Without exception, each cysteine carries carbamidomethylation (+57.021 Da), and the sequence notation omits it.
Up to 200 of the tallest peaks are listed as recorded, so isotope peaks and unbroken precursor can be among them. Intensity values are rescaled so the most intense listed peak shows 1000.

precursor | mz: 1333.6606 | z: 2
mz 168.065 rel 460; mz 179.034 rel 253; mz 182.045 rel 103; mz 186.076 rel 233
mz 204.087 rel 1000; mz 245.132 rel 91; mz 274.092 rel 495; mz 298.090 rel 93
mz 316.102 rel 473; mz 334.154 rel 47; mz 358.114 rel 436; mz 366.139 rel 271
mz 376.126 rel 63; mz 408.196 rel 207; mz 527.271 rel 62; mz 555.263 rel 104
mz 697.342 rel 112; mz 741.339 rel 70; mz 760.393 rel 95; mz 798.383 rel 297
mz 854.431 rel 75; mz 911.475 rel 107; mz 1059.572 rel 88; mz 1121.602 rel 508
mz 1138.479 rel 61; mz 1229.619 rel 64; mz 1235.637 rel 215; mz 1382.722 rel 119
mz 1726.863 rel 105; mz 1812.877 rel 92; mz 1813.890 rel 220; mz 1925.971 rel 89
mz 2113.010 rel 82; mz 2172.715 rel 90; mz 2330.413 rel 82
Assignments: 697.342 [y6], 798.383 [y7], 911.475 [y8], 1121.602 [y10], 1235.637 [y11], 1382.722 [y12], 1812.877 [y16], 1925.971 [y17], 245.132 [b2], 408.196 [b3], 555.263 [b4], 741.339 [b5], 854.431 [b6], 527.271 [a4]
Top candidate: MLYFWISDEVFNPLITAAHQDR 0.99
Modified residues: none; Elemental formula: C124H180N30O34S; Precursor mass error: +2.5 ppm; Intensity explained: 31%; Bond coverage: 11 of 21; Protein: Cholesteryl ester transfer protein (LOC106560849, A0A1S3KM58); Organism: Salmo salar

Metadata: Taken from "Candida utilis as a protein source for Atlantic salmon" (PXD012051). The origin of the sample is Salmo salar. The sample: material: blood plasma. The protease here was trypsin. Measured on Q Exactive.